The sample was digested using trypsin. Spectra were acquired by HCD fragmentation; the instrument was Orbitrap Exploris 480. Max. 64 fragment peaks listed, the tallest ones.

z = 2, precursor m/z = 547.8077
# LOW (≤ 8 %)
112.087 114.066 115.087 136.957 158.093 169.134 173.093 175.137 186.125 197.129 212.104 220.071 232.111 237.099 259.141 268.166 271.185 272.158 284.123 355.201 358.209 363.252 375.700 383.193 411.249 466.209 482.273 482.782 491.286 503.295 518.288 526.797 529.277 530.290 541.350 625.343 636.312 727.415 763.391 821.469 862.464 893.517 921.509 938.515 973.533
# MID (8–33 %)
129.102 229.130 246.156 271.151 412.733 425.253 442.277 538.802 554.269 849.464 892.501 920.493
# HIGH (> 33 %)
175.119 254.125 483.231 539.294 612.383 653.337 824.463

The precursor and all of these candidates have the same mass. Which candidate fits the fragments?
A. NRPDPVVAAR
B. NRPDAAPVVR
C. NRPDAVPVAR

Pick C, NRPDAVPVAR. Matched ions (b and y): 10 for A, 10 for B and 15 for C.

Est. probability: 0.99
Interpreted peaks: 824.463 -> y8, 539.294 -> precursor-NH3^2, 612.383 -> y6, 175.119 -> y1, 254.125 -> b2-NH3, 483.231 -> b4, 653.337 -> b6, 271.151 -> b2, 246.156 -> y2, 920.493 -> b9, 442.277 -> y4, 425.253 -> y4-NH3, 892.501 -> a9, 849.464 -> b8, 412.733 -> y8^2, 554.269 -> b5, 538.802 -> precursor-H2O^2, 229.130 -> y2-NH3, 482.273 -> y9-NH3^2, 821.469 -> a8, 375.700 -> b7^2, 541.350 -> y5, 158.093 -> y1-NH3, 727.415 -> y7, 112.087 -> Imm-R-NH3, 197.129 -> internal VP, 625.343 -> a6, 284.123 -> internal PDA, 466.209 -> b4-NH3, 355.201 -> y7-H2O^2, 268.166 -> internal AVP, 169.134 -> internal VP-CO, 636.312 -> b6-NH3, 383.193 -> internal PDAV